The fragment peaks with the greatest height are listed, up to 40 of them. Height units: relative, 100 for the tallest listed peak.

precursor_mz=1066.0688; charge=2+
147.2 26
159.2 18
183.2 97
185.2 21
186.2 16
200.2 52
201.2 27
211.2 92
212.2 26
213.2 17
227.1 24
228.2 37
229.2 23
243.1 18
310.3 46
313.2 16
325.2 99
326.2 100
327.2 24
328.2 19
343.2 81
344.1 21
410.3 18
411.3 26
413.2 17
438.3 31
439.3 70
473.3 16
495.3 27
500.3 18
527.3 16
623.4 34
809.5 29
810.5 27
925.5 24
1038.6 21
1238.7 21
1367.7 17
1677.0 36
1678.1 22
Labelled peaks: {"y(1)": 147.2, "y(2)": 310.3, "y(4)": 495.3, "y(5)": 623.4, "y(7)": 809.5, "b(2)": 228.2, "b(3)": 343.2, "b(2)-NH3": 211.2, "b(3)-H2O": 325.2, "b(3)-NH3": 326.2, "b(4)-H2O": 438.3, "b(4)-NH3": 439.3, "a(2)": 200.2}
Leading candidate: QVDLPLVESLLDSVQNAYK
Assignment confidence: 90%
Modified residues: none
Formula: C95H155N23O32
Monoisotopic mass: 2130.1208 Da
Error: +1.0 ppm
Protein match: V-type proton ATPase subunit E (LOC552720, A0A7M7R8S2)
Position in protein: 138-156
Taxon: Apis mellifera
Neutral mass: 2130.123 Da
Order taken from the database: Q1-V2, L4-D12, S13-V14, N16-A17

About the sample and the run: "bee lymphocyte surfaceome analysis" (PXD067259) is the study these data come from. Derived from Apis mellifera. Sample conditions: material: hemocytes; extract: cell-surface tryptic shaving peptides. Proteolysis: trypsin. Fragmentation by HCD; spectra measured on Orbitrap Exploris 240. Low-resolution MS/MS; allow 0.5 m/z on fragment masses.